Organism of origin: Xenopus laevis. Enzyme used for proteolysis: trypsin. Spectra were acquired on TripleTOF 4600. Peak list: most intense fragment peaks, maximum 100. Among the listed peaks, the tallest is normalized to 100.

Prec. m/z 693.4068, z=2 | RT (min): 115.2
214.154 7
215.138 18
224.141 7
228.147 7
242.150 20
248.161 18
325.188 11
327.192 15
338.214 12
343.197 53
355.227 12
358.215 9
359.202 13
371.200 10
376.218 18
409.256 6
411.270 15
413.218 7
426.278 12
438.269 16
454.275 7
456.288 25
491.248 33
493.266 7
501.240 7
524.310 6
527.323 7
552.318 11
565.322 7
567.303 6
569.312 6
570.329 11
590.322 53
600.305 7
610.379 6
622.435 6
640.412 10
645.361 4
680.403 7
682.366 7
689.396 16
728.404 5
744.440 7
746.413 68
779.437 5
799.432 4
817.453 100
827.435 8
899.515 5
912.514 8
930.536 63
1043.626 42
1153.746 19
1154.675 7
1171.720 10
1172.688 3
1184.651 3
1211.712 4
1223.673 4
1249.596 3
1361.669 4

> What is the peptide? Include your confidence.
TLQLLAGVVDQTK (confidence 99%)

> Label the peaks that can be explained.
817.45 y8; 746.41 y7; 930.54 y9; 343.20 b3; 590.32 y5; 1043.63 y10; 491.25 y4; 456.29 b4; 215.14 b2; 248.16 y2; 376.22 y3; 689.40 y6; 438.27 b4-H2O; 359.20 y3-NH3; 426.28 int QLLA; 325.19 b3-H2O; 371.20 int GVVD; 640.41 b6; 358.22 y3-H2O; 912.51 y9-H2O; 1154.68 y11-NH3; 680.40 b7-NH3; 728.40 y7-H2O; 799.43 y8-H2O

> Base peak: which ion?
At m/z 817.453: y8, corresponding to the last 8 residues (AGVVDQTK), charge 1+.

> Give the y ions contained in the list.
y2, y3, y4, y5, y6, y7, y8, y9 and y10.